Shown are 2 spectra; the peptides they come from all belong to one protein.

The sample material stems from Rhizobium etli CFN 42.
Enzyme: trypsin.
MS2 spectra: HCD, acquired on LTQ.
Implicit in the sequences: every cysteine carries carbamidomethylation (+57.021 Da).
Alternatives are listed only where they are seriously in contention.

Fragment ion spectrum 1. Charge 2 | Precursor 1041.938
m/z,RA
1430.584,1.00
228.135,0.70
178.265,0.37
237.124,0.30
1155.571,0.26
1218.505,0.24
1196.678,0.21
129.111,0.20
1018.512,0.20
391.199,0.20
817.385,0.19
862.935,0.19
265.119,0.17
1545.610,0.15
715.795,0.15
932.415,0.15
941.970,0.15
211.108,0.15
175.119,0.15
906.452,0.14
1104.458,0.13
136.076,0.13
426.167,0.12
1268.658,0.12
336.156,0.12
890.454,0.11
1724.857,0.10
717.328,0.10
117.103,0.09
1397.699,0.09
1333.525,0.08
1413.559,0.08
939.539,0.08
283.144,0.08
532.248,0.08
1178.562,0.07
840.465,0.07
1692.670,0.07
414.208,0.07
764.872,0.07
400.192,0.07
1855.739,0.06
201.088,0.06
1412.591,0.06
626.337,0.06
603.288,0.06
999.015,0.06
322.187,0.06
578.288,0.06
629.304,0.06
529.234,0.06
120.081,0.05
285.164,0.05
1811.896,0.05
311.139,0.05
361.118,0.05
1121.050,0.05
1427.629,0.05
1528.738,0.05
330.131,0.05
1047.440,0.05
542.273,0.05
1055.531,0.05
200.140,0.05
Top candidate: VQYFDPDNGDDSTSGYFR
Assignment confidence: confident, 99%
Could also be: -
Annotation: 120.081 (Imm-F), 136.076 (Imm-Y), 175.119 (y1), 200.140 (a2), 211.108 (b2-NH3), 228.135 (b2), 283.144 (internal YF-CO), 311.139 (internal YF), 322.187 (y2), 391.199 (b3), 426.167 (internal YFD), 542.273 (y4), 629.304 (y5), 715.795 (y13++), 817.385 (y7), 932.415 (y8), 1047.440 (y9), 1104.458 (y10), 1218.505 (y11), 1333.525 (y12), 1413.559 (y13-NH3), 1430.584 (y13), 1545.610 (y14), 1692.670 (y15), 1855.739 (y16)

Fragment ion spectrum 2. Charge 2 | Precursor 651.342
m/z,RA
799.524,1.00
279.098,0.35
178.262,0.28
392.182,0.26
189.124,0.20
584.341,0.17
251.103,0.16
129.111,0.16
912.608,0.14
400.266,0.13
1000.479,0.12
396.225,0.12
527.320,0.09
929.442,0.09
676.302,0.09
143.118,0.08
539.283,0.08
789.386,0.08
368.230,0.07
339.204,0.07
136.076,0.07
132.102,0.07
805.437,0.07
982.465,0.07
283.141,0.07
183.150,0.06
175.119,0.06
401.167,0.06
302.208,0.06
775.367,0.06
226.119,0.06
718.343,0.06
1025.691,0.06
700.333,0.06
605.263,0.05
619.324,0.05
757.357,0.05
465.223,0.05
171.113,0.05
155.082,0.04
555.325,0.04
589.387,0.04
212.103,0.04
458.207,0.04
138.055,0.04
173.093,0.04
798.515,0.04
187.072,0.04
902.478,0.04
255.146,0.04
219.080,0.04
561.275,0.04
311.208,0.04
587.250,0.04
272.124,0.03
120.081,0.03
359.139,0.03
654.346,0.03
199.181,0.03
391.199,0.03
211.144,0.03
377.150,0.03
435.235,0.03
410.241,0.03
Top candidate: AM(ox)GTVEIGPGALGL
Assignment confidence: confident, 99%
Could also be: -
Annotation: 132.102 (y1), 155.082 (b2-CH4SO), 171.113 (y2-H2O), 189.124 (y2), 212.103 (b3-CH4SO), 219.080 (b2), 226.119 (internal PGA), 283.141 (internal GPGA), 302.208 (y3), 339.204 (internal PGAL), 359.139 (b4-H2O), 377.150 (b4), 396.225 (internal PGALG), 458.207 (b5-H2O), 527.320 (y6), 584.341 (y7), 587.250 (b6-H2O), 605.263 (b6), 654.346 (b7-CH4SO), 700.333 (b7-H2O), 718.343 (b7), 757.357 (b8-H2O), 775.367 (b8), 929.442 (b10), 982.465 (b11-H2O), 1000.479 (b11)

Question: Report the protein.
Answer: Porin (ropAch2, Q2K7H2).

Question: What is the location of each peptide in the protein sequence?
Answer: AMGTVEIGPGALGL (229-242), VQYFDPDNGDDSTSGYFR (318-335).

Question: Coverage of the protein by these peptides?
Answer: Coverage = 32/340 residues = 9%.